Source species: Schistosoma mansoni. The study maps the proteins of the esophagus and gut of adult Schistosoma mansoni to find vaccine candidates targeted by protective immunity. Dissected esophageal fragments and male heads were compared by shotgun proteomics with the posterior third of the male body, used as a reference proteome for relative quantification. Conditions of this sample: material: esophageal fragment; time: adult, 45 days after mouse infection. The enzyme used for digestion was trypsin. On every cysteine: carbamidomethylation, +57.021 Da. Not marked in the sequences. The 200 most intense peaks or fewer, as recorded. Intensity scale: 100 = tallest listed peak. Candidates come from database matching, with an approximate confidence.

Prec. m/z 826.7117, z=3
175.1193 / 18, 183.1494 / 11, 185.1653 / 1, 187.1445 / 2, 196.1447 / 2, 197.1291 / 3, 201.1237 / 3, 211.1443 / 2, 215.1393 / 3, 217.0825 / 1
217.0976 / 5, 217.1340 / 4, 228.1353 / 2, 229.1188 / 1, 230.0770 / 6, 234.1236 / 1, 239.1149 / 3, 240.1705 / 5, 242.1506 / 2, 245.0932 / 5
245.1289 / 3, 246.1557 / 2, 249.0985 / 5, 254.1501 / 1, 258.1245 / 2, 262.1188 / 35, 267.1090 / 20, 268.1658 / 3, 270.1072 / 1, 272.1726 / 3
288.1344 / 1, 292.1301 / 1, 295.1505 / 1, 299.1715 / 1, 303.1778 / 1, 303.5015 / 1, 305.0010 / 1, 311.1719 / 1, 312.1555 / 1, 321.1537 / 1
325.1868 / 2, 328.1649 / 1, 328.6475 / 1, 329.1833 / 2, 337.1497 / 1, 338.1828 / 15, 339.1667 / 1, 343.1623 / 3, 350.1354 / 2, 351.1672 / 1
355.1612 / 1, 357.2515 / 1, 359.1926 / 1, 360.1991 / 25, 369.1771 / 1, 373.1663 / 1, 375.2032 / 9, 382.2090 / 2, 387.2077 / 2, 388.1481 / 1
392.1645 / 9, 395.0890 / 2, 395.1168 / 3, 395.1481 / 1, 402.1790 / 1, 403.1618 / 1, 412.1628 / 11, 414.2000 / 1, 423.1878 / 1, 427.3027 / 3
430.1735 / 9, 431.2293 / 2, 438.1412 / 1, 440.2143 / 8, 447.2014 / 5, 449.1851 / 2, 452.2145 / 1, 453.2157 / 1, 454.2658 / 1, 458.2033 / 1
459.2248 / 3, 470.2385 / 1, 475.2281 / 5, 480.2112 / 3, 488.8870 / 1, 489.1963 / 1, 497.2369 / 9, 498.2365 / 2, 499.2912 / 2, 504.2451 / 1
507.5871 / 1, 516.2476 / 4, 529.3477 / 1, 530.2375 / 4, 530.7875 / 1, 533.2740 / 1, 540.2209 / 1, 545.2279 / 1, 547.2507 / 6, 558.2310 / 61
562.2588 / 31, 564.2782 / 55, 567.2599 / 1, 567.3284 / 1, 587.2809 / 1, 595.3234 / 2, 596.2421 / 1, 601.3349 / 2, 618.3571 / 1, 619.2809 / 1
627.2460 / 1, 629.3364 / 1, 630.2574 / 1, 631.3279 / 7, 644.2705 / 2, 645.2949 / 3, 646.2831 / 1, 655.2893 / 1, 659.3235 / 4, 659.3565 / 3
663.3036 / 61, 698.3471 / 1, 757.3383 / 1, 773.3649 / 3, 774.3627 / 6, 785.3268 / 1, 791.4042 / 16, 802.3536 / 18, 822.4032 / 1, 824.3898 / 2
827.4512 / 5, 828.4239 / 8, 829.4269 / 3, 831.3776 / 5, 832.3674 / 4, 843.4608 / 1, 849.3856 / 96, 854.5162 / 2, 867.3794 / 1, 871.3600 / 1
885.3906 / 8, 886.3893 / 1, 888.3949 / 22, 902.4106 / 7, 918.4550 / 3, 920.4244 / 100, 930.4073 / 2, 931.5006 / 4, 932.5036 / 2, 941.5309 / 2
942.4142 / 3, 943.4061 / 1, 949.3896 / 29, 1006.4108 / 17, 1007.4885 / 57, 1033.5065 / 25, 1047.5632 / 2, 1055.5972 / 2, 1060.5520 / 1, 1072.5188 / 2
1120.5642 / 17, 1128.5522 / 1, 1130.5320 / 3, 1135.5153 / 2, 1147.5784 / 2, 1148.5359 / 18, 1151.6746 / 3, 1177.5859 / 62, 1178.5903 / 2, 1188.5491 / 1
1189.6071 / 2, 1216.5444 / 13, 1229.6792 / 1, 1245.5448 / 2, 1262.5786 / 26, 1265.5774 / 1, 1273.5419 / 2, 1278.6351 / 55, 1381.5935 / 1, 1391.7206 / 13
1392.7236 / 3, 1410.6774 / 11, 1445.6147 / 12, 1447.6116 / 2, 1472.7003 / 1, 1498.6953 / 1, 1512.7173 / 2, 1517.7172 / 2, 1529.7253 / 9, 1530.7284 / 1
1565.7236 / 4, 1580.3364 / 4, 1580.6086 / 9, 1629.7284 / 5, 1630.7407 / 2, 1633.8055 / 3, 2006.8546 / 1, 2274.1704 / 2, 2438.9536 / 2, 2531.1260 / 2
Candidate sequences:
1. HEYQPFM[Oxidation]GPINDLAWTSDNAR [0.99]
PTMs: oxidation on M7
Calculated monoisotopic mass: 2477.1070 Da
Error: +2.5 ppm
Matched intensity: 55%
Protein: WD-repeat protein, putative (A0A3Q0KHR2)
Position in protein: 95-115
Measured neutral mass: 2477.113 Da
Identified fragments: y1 175.1193 | int(PI-CO) 183.1494 | int(DL-CO) 201.1237 | int(PI) 211.1443 | int(PF-CO) 217.1340 | int(IN) 228.1353 | int(DL) 229.1188 | int(ND) 230.0770 | a2 239.1149 | int(PF) 245.1289 | y2 246.1557 | b2-H2O 249.0985 | int(AW) 258.1245 | b2 267.1090 | int(GPI) 268.1658 | int(WT) 288.1344 | int(YQ) 292.1301 | int(PIN) 325.1868 | int(IND) 343.1623 | y3 360.1991 | int(GPIN) 382.2090 | int(SDNA) 388.1481 | int(PFM[Oxidation]) 392.1645 | a3 402.1790 | b3-H2O 412.1628 | int(NDLA) 414.2000 | b3 430.1735 | int(PIND) 440.2143 | int(PFM[Oxidation]G) 449.1851 | y4-NH3 458.2033 | y4 475.2281 | a4 530.2375 | b4-H2O 540.2209 | y5-NH3 545.2279 | b4 558.2310 | y5 562.2588 | y6-H2O 645.2949 | y6-NH3 646.2831 | b5 655.2893 | int(PFM[Oxidation]GPI) 659.3235 | y6 663.3036 | a6 774.3627 | b6-NH3 785.3268 | b6 802.3536 | y7-H2O 831.3776 | y7-NH3 832.3674 | y7 849.3856 | b7-CH4SO 885.3906 | b7-CH4SO isotope 886.3893 | y8-H2O 902.4106 | y8 920.4244 | b8-CH4SO 942.4142 | b7 949.3896 | b8 1006.4108 | y9 1033.5065 | y10-H2O 1130.5320 | y10 1148.5359 | a10 1188.5491 | b10 1216.5444 | y11-NH3 1245.5448 | y11 1262.5786 | b12 1445.6147 | y14-NH3 1512.7173 | y14 1529.7253 | y14 isotope 1530.7284 | b14 1629.7284 | b14 isotope 1630.7407
Likely interfering peptide: FNLTGLSEQVPEYR (2+), giving b2 262.1188 | y2 338.1828 | b3 375.2032 | b5 533.2740 | y4 564.2782 | y6 791.4042 | y9 1120.5642 | y10 1177.5859 | y11 1278.6351 | y12 1391.7206